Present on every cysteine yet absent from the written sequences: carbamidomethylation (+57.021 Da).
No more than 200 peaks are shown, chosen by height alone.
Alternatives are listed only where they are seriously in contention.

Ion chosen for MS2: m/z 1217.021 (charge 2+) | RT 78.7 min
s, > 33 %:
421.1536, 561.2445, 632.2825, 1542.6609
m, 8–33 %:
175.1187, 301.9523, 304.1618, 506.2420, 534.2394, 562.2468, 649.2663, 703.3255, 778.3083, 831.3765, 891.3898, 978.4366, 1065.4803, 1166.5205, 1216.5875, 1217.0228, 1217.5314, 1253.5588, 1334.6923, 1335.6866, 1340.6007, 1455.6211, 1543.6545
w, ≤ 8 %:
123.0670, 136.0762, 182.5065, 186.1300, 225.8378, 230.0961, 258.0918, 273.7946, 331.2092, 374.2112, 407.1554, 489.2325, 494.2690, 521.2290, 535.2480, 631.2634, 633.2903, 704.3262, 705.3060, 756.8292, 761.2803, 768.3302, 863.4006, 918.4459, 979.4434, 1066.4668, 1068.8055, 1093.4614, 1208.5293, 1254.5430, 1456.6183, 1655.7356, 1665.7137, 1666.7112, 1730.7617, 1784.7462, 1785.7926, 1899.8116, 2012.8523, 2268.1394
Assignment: CPYLDEISDSSTSFQAAPCER
Confidence: 99%
Could also be: none in contention
PTMs: only the fixed ones; Chemical formula: C101H153N27O39S2; Explained intensity: 76%; Cleavages seen: 18 of 20; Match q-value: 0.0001; Neutral mass: 2432.027 Da
Marked peaks:
mz,ion
561.2445,y4
421.1536,b3
1542.6609,y14
632.2825,y5
778.3083,b6
703.3255,y6
891.3898,b7
534.2394,b4
1217.5314,parent²⁺ isotope
562.2468,y4 isotope
831.3765,y7
1543.6545,y14 isotope
1340.6007,y12
1065.4803,y9
649.2663,b5
1217.0228,parent²⁺
1455.6211,b13
175.1187,y1
978.4366,b8
1253.5588,y11
304.1618,y2
1166.5205,y10
506.2420,a4
136.0762,imm(Y)
489.2325,internal PYLD
1655.7356,y15
1899.8116,y17
1208.5293,parent-NH3²⁺
1093.4614,b9
979.4434,b8 isotope
863.4006,a7
704.3262,y6 isotope
1456.6183,b13 isotope
631.2634,b5-H2O
1784.7462,y16
633.2903,y5 isotope
230.0961,a2
535.2480,b4 isotope
258.0918,b2

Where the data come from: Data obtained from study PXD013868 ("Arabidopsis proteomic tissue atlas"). The sample analysed here came from Arabidopsis thaliana. Sample conditions: strain: Columbia-0; genotype: wild type. Digestion of the proteins employed trypsin. The measurements used Q Exactive HF as the mass spectrometer and HCD for fragmentation.